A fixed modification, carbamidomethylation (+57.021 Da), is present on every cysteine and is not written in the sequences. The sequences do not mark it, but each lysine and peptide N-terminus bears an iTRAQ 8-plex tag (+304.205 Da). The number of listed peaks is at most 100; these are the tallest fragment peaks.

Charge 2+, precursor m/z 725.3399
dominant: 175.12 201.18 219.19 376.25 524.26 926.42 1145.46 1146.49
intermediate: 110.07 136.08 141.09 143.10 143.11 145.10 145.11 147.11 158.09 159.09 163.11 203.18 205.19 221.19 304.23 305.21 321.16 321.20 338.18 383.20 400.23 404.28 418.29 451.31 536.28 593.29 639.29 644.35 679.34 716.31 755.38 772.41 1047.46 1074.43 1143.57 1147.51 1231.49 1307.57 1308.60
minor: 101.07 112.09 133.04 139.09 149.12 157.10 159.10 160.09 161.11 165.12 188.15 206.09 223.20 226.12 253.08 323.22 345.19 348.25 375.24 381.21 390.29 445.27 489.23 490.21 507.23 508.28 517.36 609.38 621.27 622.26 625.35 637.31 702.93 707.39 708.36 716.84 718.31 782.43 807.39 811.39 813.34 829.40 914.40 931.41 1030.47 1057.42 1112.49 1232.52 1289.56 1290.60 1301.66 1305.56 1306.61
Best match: ACTSSN[+0.9840]WYR (99%)
Modified residues: deamidation on N6; Explained intensity: 36%; Protein match: Putative basement membrane-specific heparan sulfate proteoglycan core protein isoform X11 (C7M84_005268, A0A3R7SUV3); Location: 6-14; Precursor neutral mass: 1448.665 Da
Marked peaks: 175.12 [y1], 338.18 [y2], 524.26 [y3], 639.29 [y4], 813.34 [y6], 914.40 [y7], 1074.43 [y8], 376.25 [b1], 536.28 [b2], 811.39 [b5], 926.42 [b6], 1112.49 [b7], 158.09 [y1-17], 321.16 [y2-17], 507.23 [y3-17], 621.27 [y4-18], 622.26 [y4-17], 348.25 [a1], 508.28 [a2], 112.09 [R-17 immonium], 133.04 [C(cam) immonium], 136.08 [Y immonium], 159.09 [W immonium]

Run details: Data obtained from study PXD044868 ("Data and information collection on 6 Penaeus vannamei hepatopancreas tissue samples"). Sample species: Penaeus vannamei. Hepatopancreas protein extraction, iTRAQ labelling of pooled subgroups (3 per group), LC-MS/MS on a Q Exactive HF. The sample: material: hepatopancreas; treatment: white spot syndrome virus infection; time: 12 h post infection. Proteins were digested with trypsin. Analysis was carried out on Q Exactive HF.